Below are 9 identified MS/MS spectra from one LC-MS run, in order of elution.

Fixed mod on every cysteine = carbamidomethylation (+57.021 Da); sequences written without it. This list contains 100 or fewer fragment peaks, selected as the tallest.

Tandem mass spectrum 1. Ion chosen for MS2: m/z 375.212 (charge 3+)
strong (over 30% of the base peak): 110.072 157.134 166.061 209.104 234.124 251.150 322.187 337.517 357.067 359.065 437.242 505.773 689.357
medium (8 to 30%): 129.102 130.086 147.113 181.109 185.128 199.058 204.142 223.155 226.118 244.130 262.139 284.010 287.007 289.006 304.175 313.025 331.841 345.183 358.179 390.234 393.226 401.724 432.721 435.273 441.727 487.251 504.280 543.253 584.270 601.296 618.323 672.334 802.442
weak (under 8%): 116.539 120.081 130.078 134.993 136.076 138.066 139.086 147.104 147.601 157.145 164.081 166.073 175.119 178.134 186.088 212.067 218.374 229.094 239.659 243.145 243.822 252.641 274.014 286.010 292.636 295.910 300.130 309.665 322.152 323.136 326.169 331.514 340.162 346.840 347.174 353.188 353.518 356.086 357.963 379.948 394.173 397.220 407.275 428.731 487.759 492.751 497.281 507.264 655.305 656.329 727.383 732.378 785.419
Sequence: IHAIANNKDK
Confidence: 99%
Protein: Ubiquitin carboxyl-terminal hydrolase isozyme L3 (UCHL3, P15374)
Interpreted peaks:
Imm-H: 110.072
y1-H2O: 129.102
y1-NH3: 130.086
y1: 147.113
AI-CO internal: 157.134
HA-CO internal: 181.109
AI internal: 185.128
AN internal: 186.088
HA internal: 209.104
a2: 223.155
NN internal: 229.094
NK internal: 243.145
y2-H2O: 244.130
b2: 251.150
y4^2: 252.641
y2: 262.139
ANN internal: 300.130
b3-H2O: 304.175
y5^2: 309.665
b3: 322.187
y9^3: 337.517
y6^2: 345.183
y3: 390.234
HAIA internal: 393.226
y7^2: 401.724
a4: 407.275
y8-NH3^2: 428.731
b4: 435.273
y8^2: 437.242
y4-NH3: 487.251
y4: 504.280
y9^2: 505.773
y5-NH3: 601.296
y5: 618.323
y6-NH3: 672.334
y6: 689.357
y7-NH3: 785.419
y7: 802.442

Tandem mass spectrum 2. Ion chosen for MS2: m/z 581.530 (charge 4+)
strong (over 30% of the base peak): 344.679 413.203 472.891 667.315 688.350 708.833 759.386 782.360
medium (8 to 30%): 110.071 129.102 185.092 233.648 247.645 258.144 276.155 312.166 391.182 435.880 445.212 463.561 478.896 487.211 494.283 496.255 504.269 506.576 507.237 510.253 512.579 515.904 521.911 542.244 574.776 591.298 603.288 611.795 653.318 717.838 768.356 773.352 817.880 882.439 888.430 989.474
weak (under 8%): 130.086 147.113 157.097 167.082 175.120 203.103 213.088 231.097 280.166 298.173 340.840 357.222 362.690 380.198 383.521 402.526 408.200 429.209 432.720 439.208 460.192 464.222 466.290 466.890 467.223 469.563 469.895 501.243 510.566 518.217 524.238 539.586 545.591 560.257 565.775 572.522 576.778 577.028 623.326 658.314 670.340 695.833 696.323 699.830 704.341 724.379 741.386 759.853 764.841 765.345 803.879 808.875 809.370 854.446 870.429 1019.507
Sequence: RVTHETSAHEGQTEAPSIDEK picked at isotope +1
Confidence: 90%
Protein: Ubiquitin carboxyl-terminal hydrolase isozyme L3 (UCHL3, P15374)
Interpreted peaks:
Imm-H: 110.071
y1-H2O: 129.102
y1-NH3: 130.086
y1: 147.113
PS-CO internal: 157.097
PS-H2O internal: 167.082
PS internal: 185.092
ET-CO internal: 203.103
ET-H2O internal: 213.088
ET internal: 231.097
b4^2: 247.645
y2-H2O: 258.144
y2: 276.155
b5^2: 312.166
y6^2: 344.679
b3: 357.222
b6^2: 362.690
y7^2: 380.198
b10^3: 383.521
y3: 391.182
b11^3: 402.526
PSID internal: 413.203
b8-H2O^2: 432.720
b12^3: 445.212
a4: 466.290
VTHE internal: 467.223
b13^3: 478.896
b4: 494.283
y4: 504.269
b9^2: 510.253
b14^3: 521.911
PSIDE internal: 542.244
b15^3: 545.591
b10-H2O^2: 565.775
b10^2: 574.776
parent-H2O^4: 576.778
parent-NH3^4: 577.028
y5: 591.298
b11^2: 603.288
b5: 623.326
b12-H2O^2: 658.314
b12^2: 667.315
y6-H2O: 670.340
y6: 688.350
b13-H2O^2: 708.833
b13^2: 717.838
b6: 724.379
y7: 759.386
b14-H2O^2: 773.352
b14^2: 782.360
b15-H2O^2: 808.875
b15-NH3^2: 809.370
b15^2: 817.880
a8: 854.446
y8-H2O: 870.429
b8: 882.439
y8: 888.430
y9: 989.474
b9: 1019.507

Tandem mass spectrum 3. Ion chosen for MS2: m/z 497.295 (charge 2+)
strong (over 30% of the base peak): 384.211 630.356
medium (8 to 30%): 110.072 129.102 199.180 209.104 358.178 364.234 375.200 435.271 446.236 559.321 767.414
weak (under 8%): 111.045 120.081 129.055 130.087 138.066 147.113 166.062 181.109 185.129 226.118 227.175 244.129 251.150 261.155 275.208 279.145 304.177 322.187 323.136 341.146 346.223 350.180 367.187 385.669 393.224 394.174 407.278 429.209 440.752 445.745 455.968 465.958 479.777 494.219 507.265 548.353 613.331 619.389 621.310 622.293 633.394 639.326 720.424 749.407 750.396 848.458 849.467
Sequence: LIHAIANNK
Confidence: 99%
Protein: Ubiquitin carboxyl-terminal hydrolase isozyme L3 (UCHL3, P15374)
Interpreted peaks:
Imm-H: 110.072
y1-H2O: 129.102
y1-NH3: 130.087
y1: 147.113
HA-CO internal: 181.109
AI internal: 185.129
a2: 199.180
HA internal: 209.104
b2: 227.175
y2-NH3: 244.129
IH internal: 251.150
y2: 261.155
IHA internal: 322.187
b3-H2O: 346.223
b3: 364.234
y3: 375.200
y7^2: 384.211
HAIA internal: 393.224
a4: 407.278
y4-NH3: 429.209
b4: 435.271
y8^2: 440.752
y4: 446.236
b5: 548.353
y5: 559.321
y6-NH3: 613.331
b6: 619.389
y6: 630.356
y7-NH3: 750.396
y7: 767.414

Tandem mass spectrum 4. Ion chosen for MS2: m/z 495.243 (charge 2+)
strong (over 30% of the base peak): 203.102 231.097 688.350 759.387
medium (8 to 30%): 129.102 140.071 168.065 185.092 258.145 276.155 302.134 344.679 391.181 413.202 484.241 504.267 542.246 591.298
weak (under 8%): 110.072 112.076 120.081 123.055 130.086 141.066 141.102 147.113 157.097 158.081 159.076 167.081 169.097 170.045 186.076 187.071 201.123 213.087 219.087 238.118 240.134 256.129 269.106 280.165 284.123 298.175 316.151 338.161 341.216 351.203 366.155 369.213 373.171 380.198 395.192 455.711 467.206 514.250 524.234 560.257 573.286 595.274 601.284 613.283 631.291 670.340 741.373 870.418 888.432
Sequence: TEAPSIDEK
Confidence: 99%
Protein: Ubiquitin carboxyl-terminal hydrolase isozyme L3 (UCHL3, P15374)
Interpreted peaks:
y1-H2O: 129.102
y1-NH3: 130.086
AP-CO internal: 141.102
y1: 147.113
PS-CO internal: 157.097
PS-H2O internal: 167.081
AP internal: 169.097
PS internal: 185.092
SI internal: 201.123
a2: 203.102
b2-H2O: 213.087
b2: 231.097
APS-H2O internal: 238.118
APS internal: 256.129
y2-H2O: 258.145
y2: 276.155
PSI-H2O internal: 280.165
b3-H2O: 284.123
PSI internal: 298.175
b3: 302.134
SID internal: 316.151
y6^2: 344.679
APSI internal: 369.213
y3-H2O: 373.171
y7^2: 380.198
y3: 391.181
PSID internal: 413.202
y4: 504.267
PSIDE internal: 542.246
y5-H2O: 573.286
y5: 591.298
y6-H2O: 670.340
y6: 688.350
y7-H2O: 741.373
y7: 759.387
y8-H2O: 870.418
y8: 888.432

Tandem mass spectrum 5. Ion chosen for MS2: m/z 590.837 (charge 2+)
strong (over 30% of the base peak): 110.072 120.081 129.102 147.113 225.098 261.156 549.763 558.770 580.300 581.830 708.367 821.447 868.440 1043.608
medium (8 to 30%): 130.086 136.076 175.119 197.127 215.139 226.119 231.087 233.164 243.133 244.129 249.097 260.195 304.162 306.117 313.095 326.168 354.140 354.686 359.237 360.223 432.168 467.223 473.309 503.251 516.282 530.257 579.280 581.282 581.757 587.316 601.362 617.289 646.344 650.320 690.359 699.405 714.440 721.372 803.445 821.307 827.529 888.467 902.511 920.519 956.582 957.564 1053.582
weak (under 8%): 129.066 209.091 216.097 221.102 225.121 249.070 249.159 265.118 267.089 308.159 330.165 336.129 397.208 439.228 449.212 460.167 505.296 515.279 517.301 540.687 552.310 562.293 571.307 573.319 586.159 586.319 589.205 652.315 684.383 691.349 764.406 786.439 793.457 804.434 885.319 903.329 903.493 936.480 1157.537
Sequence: HSELIQLVNK
Confidence: 99%
Protein: Mitochondrial disaggregase (CLPB, Q9H078)
Interpreted peaks:
Imm-H: 110.072
y1-H2O: 129.102
y1-NH3: 130.086
y1: 147.113
EL-CO internal: 215.139
b2: 225.098
EL-H2O internal: 225.121
EL internal: 243.133
y2-NH3: 244.129
y2: 261.156
SEL internal: 330.165
b3-H2O: 336.129
b3: 354.140
b6^2: 354.686
y3: 360.223
a4: 439.228
b4-H2O: 449.212
b4: 467.223
y4: 473.309
a5: 552.310
b5-H2O: 562.293
b5: 580.300
parent-H2O^2: 581.830
y5: 601.362
b6-H2O: 690.359
b6-NH3: 691.349
b6: 708.367
y6: 714.440
a7: 793.457
b7-H2O: 803.445
b7-NH3: 804.434
b7: 821.447
y7: 827.529
b8-H2O: 902.511
b8-NH3: 903.493
b8: 920.519
y8: 956.582
y9: 1043.608

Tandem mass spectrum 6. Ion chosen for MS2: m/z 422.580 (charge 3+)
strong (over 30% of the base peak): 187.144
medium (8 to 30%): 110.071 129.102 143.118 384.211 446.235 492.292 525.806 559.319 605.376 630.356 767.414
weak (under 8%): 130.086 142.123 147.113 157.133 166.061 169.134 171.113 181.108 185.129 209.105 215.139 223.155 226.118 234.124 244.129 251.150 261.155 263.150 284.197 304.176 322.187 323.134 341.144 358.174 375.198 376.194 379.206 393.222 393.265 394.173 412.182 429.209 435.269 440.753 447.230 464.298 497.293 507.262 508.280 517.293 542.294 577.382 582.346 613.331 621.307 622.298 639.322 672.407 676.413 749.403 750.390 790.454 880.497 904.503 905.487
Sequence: TIGLIHAIANNK picked at isotope +1
Confidence: 90%
Protein: Ubiquitin carboxyl-terminal hydrolase isozyme L3 (UCHL3, P15374)
Interpreted peaks:
Imm-H: 110.071
y1-H2O: 129.102
y1-NH3: 130.086
IG-CO internal: 143.118
y1: 147.113
AI-CO internal: 157.133
IG internal: 171.113
HA-CO internal: 181.108
AI internal: 185.129
a2: 187.144
HA internal: 209.105
b2: 215.139
IH-CO internal: 223.155
y2-NH3: 244.129
IH internal: 251.150
y2: 261.155
IGL internal: 284.197
IHA internal: 322.187
y3-NH3: 358.174
y3: 375.198
y7^2: 384.211
HAIA internal: 393.222
y4-NH3: 429.209
LIHA internal: 435.269
y8^2: 440.753
y4: 446.235
y9^2: 497.293
y10-NH3^2: 517.293
y10^2: 525.806
y5-NH3: 542.294
y5: 559.319
y11^2: 582.346
y6-NH3: 613.331
y6: 630.356
y7-NH3: 750.390
y7: 767.414
y8: 880.497

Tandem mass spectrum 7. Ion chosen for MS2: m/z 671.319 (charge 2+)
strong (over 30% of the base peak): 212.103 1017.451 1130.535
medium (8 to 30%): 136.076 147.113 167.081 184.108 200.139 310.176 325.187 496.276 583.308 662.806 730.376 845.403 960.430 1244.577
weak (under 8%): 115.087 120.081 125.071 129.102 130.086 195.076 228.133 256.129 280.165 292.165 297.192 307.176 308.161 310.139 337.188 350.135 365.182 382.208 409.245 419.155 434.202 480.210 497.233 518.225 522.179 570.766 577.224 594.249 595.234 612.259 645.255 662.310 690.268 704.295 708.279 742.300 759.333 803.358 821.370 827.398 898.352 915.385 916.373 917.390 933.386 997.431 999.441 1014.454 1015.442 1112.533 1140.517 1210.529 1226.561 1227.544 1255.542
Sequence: PNLGDDFSSVYK
Confidence: 99%
Protein: Mitochondrial disaggregase (CLPB, Q9H078)
Interpreted peaks:
Imm-F: 120.081
y1-H2O: 129.102
y1-NH3: 130.086
Imm-Y: 136.076
y1: 147.113
a2: 184.108
b2-NH3: 195.076
NL-CO internal: 200.139
b2: 212.103
NL internal: 228.133
y2-H2O: 292.165
a3: 297.192
b3-H2O: 307.176
b3-NH3: 308.161
y2: 310.176
b3: 325.187
DFS internal: 350.135
b4-NH3: 365.182
b4: 382.208
y3: 409.245
b5-NH3: 480.210
y4: 496.276
b5: 497.233
y5: 583.308
b6-H2O: 594.249
b6-NH3: 595.234
b6: 612.259
parent-H2O^2: 662.310
parent-NH3^2: 662.806
y6: 730.376
b7-NH3: 742.300
b7: 759.333
y7-H2O: 827.398
y7: 845.403
b9-H2O: 915.385
b9-NH3: 916.373
b9: 933.386
y8: 960.430
y9-H2O: 999.441
b10-H2O: 1014.454
b10-NH3: 1015.442
y9: 1017.451
y10-H2O: 1112.533
y10: 1130.535
y11-H2O: 1226.561
y11-NH3: 1227.544
y11: 1244.577

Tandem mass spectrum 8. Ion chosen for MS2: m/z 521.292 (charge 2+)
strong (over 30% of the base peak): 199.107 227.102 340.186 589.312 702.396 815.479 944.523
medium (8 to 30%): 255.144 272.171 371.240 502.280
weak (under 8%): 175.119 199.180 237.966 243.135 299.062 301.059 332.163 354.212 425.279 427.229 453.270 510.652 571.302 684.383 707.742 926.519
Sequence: PELLSMVPR
Confidence: 99%
Protein: Ubiquitin carboxyl-terminal hydrolase isozyme L3 (UCHL3, P15374)
Interpreted peaks:
y1: 175.119
a2: 199.107
b2: 227.102
EL internal: 243.135
y2-NH3: 255.144
y2: 272.171
LSM internal: 332.163
b3: 340.186
y3-NH3: 354.212
y3: 371.240
b4: 453.270
y4: 502.280
y5-H2O: 571.302
y5: 589.312
y6-H2O: 684.383
y6: 702.396
y7: 815.479
y8-H2O: 926.519
y8: 944.523

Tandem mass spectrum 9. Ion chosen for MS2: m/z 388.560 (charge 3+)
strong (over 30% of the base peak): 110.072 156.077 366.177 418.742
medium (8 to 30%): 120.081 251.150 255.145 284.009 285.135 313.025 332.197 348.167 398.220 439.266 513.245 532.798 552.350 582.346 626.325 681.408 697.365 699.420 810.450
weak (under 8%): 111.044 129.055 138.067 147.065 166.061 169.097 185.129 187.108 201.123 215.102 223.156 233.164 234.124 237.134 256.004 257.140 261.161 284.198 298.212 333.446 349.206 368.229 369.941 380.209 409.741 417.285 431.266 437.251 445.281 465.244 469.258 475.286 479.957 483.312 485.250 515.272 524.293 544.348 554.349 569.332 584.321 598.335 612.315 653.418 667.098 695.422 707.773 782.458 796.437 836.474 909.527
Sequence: VDLHFIALVH
Confidence: 90%
Protein: Ubiquitin carboxyl-terminal hydrolase isozyme L3 (UCHL3, P15374)
Interpreted peaks:
Imm-H: 110.072
Imm-F: 120.081
y1-H2O: 138.067
y1: 156.077
IA internal: 185.129
a2: 187.108
b2: 215.102
LH-CO internal: 223.156
FI-CO internal: 233.164
y2-H2O: 237.134
LH internal: 251.150
y2: 255.145
HF-CO internal: 257.140
FI internal: 261.161
ALV internal: 284.198
HF internal: 285.135
IAL internal: 298.212
FIA internal: 332.197
DLH internal: 366.177
y3: 368.229
LHF internal: 398.220
y7^2: 418.742
a4: 437.251
y4: 439.266
FIAL internal: 445.281
b4: 465.244
HFIA internal: 469.258
y8^2: 475.286
DLHF internal: 513.245
y9^2: 532.798
y5: 552.350
a5: 584.321
b5: 612.315
y6: 699.420
b7: 796.437
y7: 836.474
b8: 909.527

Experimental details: Sample from Homo sapiens. The technique used to fragment the peptides was HCD.